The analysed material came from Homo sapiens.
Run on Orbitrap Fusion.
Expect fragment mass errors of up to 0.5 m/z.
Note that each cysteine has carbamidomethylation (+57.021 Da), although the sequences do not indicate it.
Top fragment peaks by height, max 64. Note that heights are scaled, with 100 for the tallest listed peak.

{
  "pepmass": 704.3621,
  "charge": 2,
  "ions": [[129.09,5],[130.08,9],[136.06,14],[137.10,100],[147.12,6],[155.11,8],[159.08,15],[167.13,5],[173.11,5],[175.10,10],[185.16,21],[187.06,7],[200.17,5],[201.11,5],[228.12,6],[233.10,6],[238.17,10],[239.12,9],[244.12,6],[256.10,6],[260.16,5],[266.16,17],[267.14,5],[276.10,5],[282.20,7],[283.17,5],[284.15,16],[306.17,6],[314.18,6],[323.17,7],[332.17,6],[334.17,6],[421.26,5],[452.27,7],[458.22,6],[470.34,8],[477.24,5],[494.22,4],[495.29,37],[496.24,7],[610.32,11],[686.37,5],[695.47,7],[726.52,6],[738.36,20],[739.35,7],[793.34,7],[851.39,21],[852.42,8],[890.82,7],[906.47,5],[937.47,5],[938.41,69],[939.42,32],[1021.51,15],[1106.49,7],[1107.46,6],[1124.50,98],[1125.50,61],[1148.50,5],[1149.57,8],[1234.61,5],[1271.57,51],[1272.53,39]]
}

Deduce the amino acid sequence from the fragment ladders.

The precursor ion (m/z 704.3621, charge 2+) has a neutral mass of 1406.710 Da.

Here is the y series, read from the C-terminus and starting from water plus a proton (19.018):
y ion 185.16: +166.14 = a stretch of undetermined residues
y ion 332.17: +147.01 = F
y ion 495.29: +163.12 = Y
y ion 610.32: +115.03 = D
y ion 738.36: +128.04 = K/Q
y ion 851.39: +113.03 = L/I
y ion 938.41: +87.02 = S
y ion 1124.50: +186.09 = W
y ion 1271.57: +147.07 = F
Step from the last y ion to MH+: 136.15 = a stretch of undetermined residues

b ladder, starting at 1.007 for a proton, read from the N-terminus:
b2 284.15: +283.14 = maybe P + W; order not shown
b3 470.34: +186.19 = W

Result: <136.15>FWSL(K/Q)DYF<166.14>, incomplete where a mass is shown. Leu and Ile weigh the same, so both are written L.

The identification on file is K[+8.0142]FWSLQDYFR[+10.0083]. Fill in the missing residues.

K[+8.0142] accounts for the 136.15 gap (calc. 136.109).
R[+10.0083] accounts for the 166.14 gap (calc. 166.109).
Total: 1406.710 Da calculated, 1406.710 Da from the precursor.

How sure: confident
Interpreted peaks: 136.06 is imm Y, 159.08 is imm W, 167.13 is y1-H2O, 185.16 is y1, 256.10 is a2, 266.16 is b2-H2O, 284.15 is b2, 314.18 is y2-H2O, 332.17 is y2, 452.27 is b3-H2O, 470.34 is b3, 477.24 is y3-H2O, 495.29 is y3, 496.24 is y3 M+1, 610.32 is y4, 695.47 is precursor-H2O^2, 738.36 is y5, 739.35 is y5 M+1, 851.39 is y6, 852.42 is y6 M+1, 938.41 is y7, 939.42 is y7 M+1, 1106.49 is y8-H2O, 1124.50 is y8, 1125.50 is y8 M+1, 1271.57 is y9, 1272.53 is y9 M+1